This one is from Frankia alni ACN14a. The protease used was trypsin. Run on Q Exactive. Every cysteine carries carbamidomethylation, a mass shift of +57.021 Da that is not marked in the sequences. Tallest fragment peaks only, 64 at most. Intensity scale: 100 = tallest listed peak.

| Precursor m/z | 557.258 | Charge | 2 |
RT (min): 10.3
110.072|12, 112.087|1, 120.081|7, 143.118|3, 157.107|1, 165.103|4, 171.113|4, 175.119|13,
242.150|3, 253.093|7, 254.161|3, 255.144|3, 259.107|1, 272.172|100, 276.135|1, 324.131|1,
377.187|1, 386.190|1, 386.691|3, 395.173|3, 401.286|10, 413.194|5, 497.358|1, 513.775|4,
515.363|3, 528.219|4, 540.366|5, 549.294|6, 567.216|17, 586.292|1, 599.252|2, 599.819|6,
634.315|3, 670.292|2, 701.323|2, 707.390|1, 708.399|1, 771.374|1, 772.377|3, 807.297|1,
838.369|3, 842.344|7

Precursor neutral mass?
1112.501 Da; that is (m/z − 1.00728) times 2.

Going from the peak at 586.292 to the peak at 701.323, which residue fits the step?
Difference 115.031, in line with aspartate (D) (residue mass 115.027).

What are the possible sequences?
FQHDAAGDPR
Certainty: confident, 99%

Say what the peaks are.
272.172: y2+
175.119: y1+
110.072: immonium H
842.344: b8+
120.081: immonium F
253.093: internal HD
413.194: b3+
528.219: b4+
255.144: y2-NH3+
254.161: y2-H2O+
838.369: y8+
670.292: b6+
599.252: b5+
701.323: y7+
259.107: b2-NH3+
276.135: b2+
112.087: immonium R-NH3
157.107: y1-H2O+
586.292: y6+
324.131: internal HDA

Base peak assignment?
It is y2+ at m/z 272.172: the last 2 residues (PR), charge 1+.

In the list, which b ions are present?
b2, b3, b4, b5, b6 and b8.

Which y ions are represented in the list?
y1, y2, y6, y7 and y8.